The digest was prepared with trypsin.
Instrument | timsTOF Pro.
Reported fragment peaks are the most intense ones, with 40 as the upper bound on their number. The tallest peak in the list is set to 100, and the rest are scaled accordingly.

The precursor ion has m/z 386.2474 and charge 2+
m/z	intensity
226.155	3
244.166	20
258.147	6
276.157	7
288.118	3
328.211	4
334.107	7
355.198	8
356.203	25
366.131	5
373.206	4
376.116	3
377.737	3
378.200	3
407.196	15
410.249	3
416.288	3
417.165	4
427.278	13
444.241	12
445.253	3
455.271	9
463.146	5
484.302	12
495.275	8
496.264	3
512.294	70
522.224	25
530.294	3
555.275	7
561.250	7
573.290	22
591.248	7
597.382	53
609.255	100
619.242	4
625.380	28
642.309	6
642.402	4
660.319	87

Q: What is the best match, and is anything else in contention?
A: {"RAQVGIK": "probable"}

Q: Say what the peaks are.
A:
416.288 → y4
356.203 → b3 +RAQ
455.271 → b4 +V
512.294 → b5 +G
625.380 → b6 +I
495.275 → b5-NH3
328.211 → a3
427.278 → a4
484.302 → a5
597.382 → a6
377.737 → p-NH3++